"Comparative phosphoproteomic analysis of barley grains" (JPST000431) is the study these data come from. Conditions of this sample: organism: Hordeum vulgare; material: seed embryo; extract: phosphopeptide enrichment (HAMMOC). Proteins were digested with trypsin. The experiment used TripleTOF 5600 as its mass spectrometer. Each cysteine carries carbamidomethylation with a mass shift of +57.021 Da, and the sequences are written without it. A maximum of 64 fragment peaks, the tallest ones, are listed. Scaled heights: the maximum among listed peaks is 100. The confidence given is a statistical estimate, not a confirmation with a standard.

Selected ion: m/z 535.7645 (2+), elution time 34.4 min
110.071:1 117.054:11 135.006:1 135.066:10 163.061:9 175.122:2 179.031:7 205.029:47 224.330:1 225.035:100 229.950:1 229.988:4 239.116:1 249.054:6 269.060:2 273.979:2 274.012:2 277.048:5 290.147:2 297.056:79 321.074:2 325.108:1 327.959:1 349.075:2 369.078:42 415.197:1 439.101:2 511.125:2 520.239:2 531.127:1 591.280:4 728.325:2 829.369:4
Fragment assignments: y7 829.37 | y5 591.28 | y6 728.33 | y2 290.15 | y4 520.24 | y1 175.12 | y7 2+ 415.20 | immonium H 110.07
Suggested sequence: AAVTHATEDR 80%
Observed mass: 1069.514 Da